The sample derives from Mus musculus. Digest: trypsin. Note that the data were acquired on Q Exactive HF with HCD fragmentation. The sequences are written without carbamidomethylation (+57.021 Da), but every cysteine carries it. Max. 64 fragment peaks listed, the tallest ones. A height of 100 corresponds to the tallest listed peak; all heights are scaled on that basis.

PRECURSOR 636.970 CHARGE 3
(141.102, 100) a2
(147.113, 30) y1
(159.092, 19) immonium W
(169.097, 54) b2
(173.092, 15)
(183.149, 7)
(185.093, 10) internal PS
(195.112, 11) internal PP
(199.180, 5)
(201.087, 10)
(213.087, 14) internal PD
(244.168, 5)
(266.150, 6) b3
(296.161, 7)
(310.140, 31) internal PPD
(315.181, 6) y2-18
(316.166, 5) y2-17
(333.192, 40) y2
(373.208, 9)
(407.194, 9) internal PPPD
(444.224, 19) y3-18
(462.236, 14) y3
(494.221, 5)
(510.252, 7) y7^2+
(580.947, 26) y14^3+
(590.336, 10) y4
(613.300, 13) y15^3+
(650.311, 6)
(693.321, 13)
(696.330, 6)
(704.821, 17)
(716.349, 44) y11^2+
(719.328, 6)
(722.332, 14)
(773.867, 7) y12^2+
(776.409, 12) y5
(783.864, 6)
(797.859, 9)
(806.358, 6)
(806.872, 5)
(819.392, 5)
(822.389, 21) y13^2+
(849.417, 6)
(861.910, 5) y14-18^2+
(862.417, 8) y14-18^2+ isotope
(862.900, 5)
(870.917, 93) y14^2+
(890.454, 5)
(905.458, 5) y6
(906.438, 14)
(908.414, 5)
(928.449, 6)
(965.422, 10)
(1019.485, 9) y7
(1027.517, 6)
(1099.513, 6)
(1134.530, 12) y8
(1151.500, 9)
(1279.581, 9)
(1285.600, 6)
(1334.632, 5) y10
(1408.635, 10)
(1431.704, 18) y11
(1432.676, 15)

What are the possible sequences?
APPPDPSLDNEWKEWK
How sure: 90%
Lower-ranked matches: none